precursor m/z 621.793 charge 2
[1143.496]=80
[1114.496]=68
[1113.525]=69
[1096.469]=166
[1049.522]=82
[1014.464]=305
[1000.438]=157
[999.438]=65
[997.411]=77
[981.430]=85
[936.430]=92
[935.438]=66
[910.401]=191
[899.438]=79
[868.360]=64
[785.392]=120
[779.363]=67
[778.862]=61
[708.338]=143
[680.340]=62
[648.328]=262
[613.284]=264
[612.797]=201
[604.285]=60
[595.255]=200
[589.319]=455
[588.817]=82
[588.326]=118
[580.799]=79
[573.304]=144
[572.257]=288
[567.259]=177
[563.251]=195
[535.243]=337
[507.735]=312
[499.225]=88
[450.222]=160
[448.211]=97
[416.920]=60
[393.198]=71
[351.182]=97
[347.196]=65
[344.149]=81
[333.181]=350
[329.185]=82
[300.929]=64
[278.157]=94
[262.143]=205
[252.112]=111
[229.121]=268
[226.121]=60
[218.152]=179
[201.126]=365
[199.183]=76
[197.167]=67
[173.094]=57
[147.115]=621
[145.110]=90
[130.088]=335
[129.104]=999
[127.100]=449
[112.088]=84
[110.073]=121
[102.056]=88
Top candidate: VEDNHLSDADK, confident, 99%
Monoisotopic mass: 1241.5524 Da | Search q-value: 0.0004 | Observed mass: 1241.571 Da | Peptide ends: one end was not made by the enzyme | Residues whose order the peaks leave open: none
Fragment ions: y1-H2O = 129.104, y1 = 147.115, a2 = 201.126, y3 = 333.181, y5 = 535.243, y1-NH3 = 130.088, y9++ = 507.735, y9 = 1014.464, y10++ = 572.257, b2 = 229.121, precursor-NH3++ = 613.284, y6 = 648.328, y2 = 262.143, b5 = 595.255, y10-H2O++ = 563.251, b8 = 910.401, a5 = 567.259, b10 = 1096.469, y8++ = 450.222, b6 = 708.338, immonium H = 110.073, y7 = 785.392, int. NH = 252.112, y4 = 448.211, y9-NH3++ = 499.225, immonium E = 102.056, b3 = 344.149, y8 = 899.438, y7++ = 393.198

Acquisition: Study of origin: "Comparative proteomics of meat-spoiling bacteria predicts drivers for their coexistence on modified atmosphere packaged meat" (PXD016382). Sample details: material: bacterial cells; medium: meat simulation medium; time: exponential growth phase. Protease: trypsin. The measurements used Q Exactive HF-X as the mass spectrometer and HCD for fragmentation.